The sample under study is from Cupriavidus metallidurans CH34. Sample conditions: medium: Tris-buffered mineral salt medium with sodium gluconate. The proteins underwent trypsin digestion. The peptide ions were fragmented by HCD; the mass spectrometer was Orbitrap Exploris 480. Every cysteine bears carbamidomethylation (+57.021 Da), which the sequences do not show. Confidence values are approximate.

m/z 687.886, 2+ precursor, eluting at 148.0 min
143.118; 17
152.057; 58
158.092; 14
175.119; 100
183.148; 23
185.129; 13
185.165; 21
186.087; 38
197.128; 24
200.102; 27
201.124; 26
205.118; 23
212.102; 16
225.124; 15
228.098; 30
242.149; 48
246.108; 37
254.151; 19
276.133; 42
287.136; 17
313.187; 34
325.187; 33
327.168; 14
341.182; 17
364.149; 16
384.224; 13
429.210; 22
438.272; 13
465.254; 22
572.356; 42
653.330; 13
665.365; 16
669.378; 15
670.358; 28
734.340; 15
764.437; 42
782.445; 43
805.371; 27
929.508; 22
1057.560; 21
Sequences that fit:
1) LPNISASVFQLVS [0.99]
Modifications: none | Formula: C63H103N15O19 | Calculated monoisotopic mass: 1373.7555 Da | Bond coverage: 6 of 12 | Protein match: Isocitrate dehydrogenase [NADP] (icdA, Q1LGX5) | Residues: 85-97 | Observed mass: 1373.757 Da | Order taken from the database: L1-N3, S5-V8, V12-S13
Marked peaks:
| m/z | ion |
|---|---|
| 205.118 | y2+ |
| 325.187 | b3+ |
| 438.272 | b4+ |
| 782.445 | b8+ |
| 929.508 | b9+ |
| 1057.560 | b10+ |
| 665.365 | b7-H2O+ |
| 764.437 | b8-H2O+ |
| 183.148 | a2+ |
| 228.098 | SAS-H2O internal |
| 246.108 | SAS internal |